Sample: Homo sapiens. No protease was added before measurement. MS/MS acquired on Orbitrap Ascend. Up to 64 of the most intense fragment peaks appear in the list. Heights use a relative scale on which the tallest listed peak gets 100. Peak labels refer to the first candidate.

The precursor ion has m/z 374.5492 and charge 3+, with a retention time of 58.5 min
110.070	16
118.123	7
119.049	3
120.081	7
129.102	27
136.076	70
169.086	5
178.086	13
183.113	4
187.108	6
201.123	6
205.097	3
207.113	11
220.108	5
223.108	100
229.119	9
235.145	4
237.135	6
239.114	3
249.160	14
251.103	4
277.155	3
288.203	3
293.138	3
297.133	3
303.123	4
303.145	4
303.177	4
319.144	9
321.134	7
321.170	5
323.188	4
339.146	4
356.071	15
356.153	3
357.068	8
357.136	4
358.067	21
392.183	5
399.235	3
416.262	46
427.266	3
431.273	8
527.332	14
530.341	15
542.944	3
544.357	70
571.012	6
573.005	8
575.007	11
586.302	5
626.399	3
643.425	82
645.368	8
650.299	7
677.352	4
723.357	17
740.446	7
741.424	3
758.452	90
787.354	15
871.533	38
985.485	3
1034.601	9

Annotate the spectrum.
y2 288.203, y3 416.262, y4 544.357, y5 643.425, y6 758.452, y7 871.533, y8 1034.601, b2 251.103, y3-NH3 399.235, y4-NH3 527.332, y5-NH3 626.399, y6-H2O 740.446, y6-NH3 741.424, y7-H2O²⁺ 427.266, a2 223.108, internal-LD-CO 201.123, internal-LD 229.119, internal-YL-CO 249.160, internal-YL 277.155, internal-YLD 392.183, imm. Y 136.076

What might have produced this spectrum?
- SYLDVKQRL [0.99]

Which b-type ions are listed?
b2.

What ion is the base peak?
At m/z 223.108: a2, corresponding to the first 2 residues (SY), charge 1+, minus CO.

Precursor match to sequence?
The deviation from the calculated m/z of 374.5486 is +1.5 ppm.

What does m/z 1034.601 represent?
The ion y8 accounts for m/z 1034.601: the last 8 residues (YLDVKQRL), charge 1+.